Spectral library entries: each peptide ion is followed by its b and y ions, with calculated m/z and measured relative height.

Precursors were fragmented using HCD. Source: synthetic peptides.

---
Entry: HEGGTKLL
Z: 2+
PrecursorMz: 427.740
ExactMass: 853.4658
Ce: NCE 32
ions:
  132.102: 190  # y1
  245.186: 290  # y2
  267.109: 999  # b2
  305.651: 80  # b6²⁺
  324.130: 80  # b3
  362.193: 599  # b7²⁺
  373.281: 70  # y3
  381.152: 200  # b4
  482.199: 559  # b5
  588.372: 110  # y6
  610.294: 759  # b6
  717.414: 120  # y7
  723.378: 50  # b7

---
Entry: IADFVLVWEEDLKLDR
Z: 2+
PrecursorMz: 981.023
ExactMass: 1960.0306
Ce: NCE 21
ions:
  175.119: 310  # y1
  290.146: 50  # y2
  300.155: 50  # b3
  403.230: 220  # y3
  447.224: 150  # b4
  531.325: 140  # y4
  546.292: 460  # b5
  644.409: 270  # y5
  659.376: 400  # b6
  708.380: 70  # y11²⁺
  758.445: 500  # b7
  759.436: 340  # y6
  831.448: 220  # y13²⁺
  888.479: 270  # y7
  888.962: 180  # y14²⁺
  944.524: 140  # b8
  1017.521: 400  # y8
  1073.567: 50  # b9
  1203.600: 999  # y9
  1302.669: 440  # y10
  1415.753: 260  # y11
  1514.821: 70  # y12

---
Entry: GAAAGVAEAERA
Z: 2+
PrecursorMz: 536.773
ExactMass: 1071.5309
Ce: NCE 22
ions:
  129.066: 80  # b2
  200.103: 450  # b3
  246.156: 80  # y2
  271.140: 470  # b4
  328.162: 260  # b5
  373.196: 10  # y7²⁺
  375.199: 100  # y3
  401.706: 20  # y8²⁺
  427.230: 609  # b6
  437.225: 200  # y9²⁺
  446.236: 200  # y4
  472.743: 270  # y10²⁺
  492.249: 190  # b11²⁺
  498.267: 170  # b7
  508.262: 10  # y11²⁺
  575.278: 330  # y5
  627.310: 60  # b8
  646.315: 999  # y6
  698.347: 30  # b9
  745.384: 170  # y7
  802.405: 609  # y8
  827.389: 20  # b10
  873.442: 150  # y9
  944.480: 40  # y10

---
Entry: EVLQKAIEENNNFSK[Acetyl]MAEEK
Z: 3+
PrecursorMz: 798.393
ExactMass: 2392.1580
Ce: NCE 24
ions:
  147.113: 140  # y1
  229.118: 230  # b2
  276.155: 180  # y2
  389.194: 50  # y6²⁺
  405.198: 210  # y3
  432.710: 50  # y7²⁺
  470.261: 40  # b4
  476.235: 280  # y4
  506.244: 130  # y8²⁺
  607.276: 390  # y5
  620.287: 70  # y10²⁺
  634.828: 70  # b11²⁺
  669.393: 60  # b6
  691.849: 220  # b12²⁺
  765.383: 180  # b13²⁺
  777.381: 350  # y6
  782.477: 250  # b7
  864.413: 999  # y7
  962.459: 160  # y16²⁺
  1011.482: 609  # y8
  1026.489: 150  # y17²⁺
  1040.562: 80  # b9
  1083.031: 370  # y18²⁺
  1125.525: 300  # y9
  1239.567: 50  # y10
  1353.610: 60  # y11
  1382.691: 40  # b12

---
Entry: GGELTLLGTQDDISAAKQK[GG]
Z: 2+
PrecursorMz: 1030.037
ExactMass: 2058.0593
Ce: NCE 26
ions:
  244.093: 80  # b3
  261.156: 130  # y1
  357.177: 80  # b4
  389.214: 110  # y2
  458.225: 150  # b5
  517.309: 220  # y3
  571.309: 240  # b6
  588.346: 150  # y4
  659.383: 110  # y5
  684.393: 290  # b7
  741.414: 50  # b8
  744.886: 50  # y13²⁺
  746.416: 290  # y6
  801.428: 100  # y14²⁺
  842.462: 40  # b9
  851.952: 110  # y15²⁺
  859.500: 90  # y7
  899.963: 70  # b18²⁺
  908.494: 50  # y16²⁺
  970.520: 30  # b10
  973.015: 110  # y17²⁺
  974.527: 110  # y8
  1001.526: 40  # y18²⁺
  1085.547: 30  # b11
  1089.553: 150  # y9
  1200.574: 90  # b12
  1217.612: 130  # y10
  1313.658: 80  # b13
  1318.660: 230  # y11
  1375.681: 999  # y12
  1400.690: 30  # b14
  1471.728: 40  # b15
  1488.765: 400  # y13
  1601.849: 100  # y14
  1702.897: 70  # y15
  1798.918: 30  # b18